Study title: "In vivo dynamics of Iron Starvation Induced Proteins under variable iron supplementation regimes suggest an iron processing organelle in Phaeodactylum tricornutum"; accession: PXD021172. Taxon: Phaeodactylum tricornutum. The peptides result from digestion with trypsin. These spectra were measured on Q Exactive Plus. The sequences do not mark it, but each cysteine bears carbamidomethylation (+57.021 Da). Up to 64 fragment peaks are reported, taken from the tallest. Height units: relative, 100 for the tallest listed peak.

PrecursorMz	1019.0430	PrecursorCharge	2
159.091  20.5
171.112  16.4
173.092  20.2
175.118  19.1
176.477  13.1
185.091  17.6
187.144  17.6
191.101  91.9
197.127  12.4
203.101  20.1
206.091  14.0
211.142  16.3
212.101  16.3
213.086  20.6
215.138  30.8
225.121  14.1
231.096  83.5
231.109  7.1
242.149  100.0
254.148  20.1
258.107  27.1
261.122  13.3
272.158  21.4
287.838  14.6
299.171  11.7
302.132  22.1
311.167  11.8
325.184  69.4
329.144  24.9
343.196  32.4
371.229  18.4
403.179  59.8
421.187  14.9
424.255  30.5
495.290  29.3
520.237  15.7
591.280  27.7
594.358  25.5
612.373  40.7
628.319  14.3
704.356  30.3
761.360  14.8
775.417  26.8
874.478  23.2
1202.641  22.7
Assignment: LQTVAVYVQEALSTITETA - fairly high
Formula: C90H149N21O32
Mass error: +1.8 ppm
Share of listed intensity explained: 77%
Cleavages seen: 6 of 18
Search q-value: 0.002
Organism: Phaeodactylum tricornutum
Order not shown by the fragments: L1-Q2, V4-V6, Y7-A11, L12-I15, T16-E17, T18-A19
Fragment annotation: 191.10 -> y2, 421.19 -> y4, 242.15 -> b2, 343.20 -> b3, 612.37 -> b6, 1202.64 -> b11, 173.09 -> y2-H2O, 302.13 -> y3-H2O, 403.18 -> y4-H2O, 704.36 -> y7-H2O, 225.12 -> b2-NH3, 325.18 -> b3-H2O, 424.26 -> b4-H2O, 495.29 -> b5-H2O, 594.36 -> b6-H2O, 171.11 -> int. VA, 187.14 -> int. TI-CO, 197.13 -> int. TI-H2O, 203.10 -> int. TE-CO, 213.09 -> int. TE-H2O, 215.14 -> int. TI, 231.10 -> int. TE, 254.15 -> int. TVA-H2O, 258.11 -> int. QE, 272.16 -> int. TVA, 329.14 -> int. QEA, 371.23 -> int. TVAV, 520.24 -> int. YVQE